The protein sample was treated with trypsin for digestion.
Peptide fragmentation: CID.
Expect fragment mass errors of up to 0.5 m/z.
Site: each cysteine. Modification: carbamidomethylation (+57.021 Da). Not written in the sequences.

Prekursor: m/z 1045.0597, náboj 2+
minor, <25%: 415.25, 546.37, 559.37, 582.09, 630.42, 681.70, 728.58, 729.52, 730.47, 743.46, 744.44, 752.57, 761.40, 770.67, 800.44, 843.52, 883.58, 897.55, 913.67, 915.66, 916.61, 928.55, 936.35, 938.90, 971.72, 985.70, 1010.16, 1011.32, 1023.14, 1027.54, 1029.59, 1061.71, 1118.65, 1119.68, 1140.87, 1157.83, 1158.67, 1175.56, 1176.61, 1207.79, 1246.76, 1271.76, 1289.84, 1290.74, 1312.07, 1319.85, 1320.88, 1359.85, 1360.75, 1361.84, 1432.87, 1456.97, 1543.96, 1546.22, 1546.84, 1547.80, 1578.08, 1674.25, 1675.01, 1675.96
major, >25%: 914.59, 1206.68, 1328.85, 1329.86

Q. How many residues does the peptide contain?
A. Number of residues: 20.

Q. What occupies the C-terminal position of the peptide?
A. K = lysine.

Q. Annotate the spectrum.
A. {"559.37": "y5", "730.47": "y7", "843.52": "y8", "914.59": "y9", "1061.71": "y10", "1118.65": "y11", "1328.85": "y13", "1456.97": "y14", "1543.96": "y15", "1675.01": "y16", "938.90": "y18^2", "415.25": "b4", "546.37": "b5", "761.40": "b7", "1175.56": "b11", "1246.76": "b12", "1359.85": "b13", "897.55": "y9-NH3", "743.46": "b7-H2O", "915.66": "y9 13C", "1119.68": "y11 13C", "1329.86": "y13 13C", "1675.96": "y16 13C"}

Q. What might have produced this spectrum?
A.
1) VISDMSQPLGFAIGNALEVK [0.90]